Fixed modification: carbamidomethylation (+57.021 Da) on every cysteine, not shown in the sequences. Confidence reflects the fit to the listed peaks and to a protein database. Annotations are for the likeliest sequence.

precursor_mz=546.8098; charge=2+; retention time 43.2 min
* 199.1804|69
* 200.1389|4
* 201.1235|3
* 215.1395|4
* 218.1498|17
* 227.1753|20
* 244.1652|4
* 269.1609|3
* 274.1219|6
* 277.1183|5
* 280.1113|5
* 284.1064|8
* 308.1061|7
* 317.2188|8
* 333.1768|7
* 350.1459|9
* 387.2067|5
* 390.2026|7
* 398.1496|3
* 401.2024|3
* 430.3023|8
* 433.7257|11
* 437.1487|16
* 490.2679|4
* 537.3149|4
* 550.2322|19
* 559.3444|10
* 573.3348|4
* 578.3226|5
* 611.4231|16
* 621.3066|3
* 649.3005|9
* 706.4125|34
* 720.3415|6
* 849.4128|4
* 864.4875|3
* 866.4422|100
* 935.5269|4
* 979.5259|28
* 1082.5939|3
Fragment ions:
a2 199.18
y2-H2O 200.14
y2-NH3 201.12
y2 218.15
b2 227.18
internal LC 274.12
internal FE 277.12
internal CF-CO 280.11
internal CF 308.11
y3 317.22
b3 387.21
internal FEL 390.20
y4 430.30
y7 2+ 433.73
internal CFE 437.15
y8 2+ 490.27
internal LCFE 550.23
y5 559.34
y6 706.41
y7-NH3 849.41
y7 866.44
y8 979.53
Peptide: ILCFELVAK (99%)
Mass error: +0.1 ppm
Explained intensity: 80%
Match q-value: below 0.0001
From protein: Chitin synthase (CTHT_0051660, G0SDG1)
Protein's organism: Chaetomium thermophilum
Stretches of unproven order: A8-K9

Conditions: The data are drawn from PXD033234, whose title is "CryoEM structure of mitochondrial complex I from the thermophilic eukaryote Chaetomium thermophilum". The sample was prepared from Thermochaetoides thermophila. Proteins were subjected to digestion with trypsin. The instrument was Orbitrap Fusion Lumos, and the fragmentation method was HCD.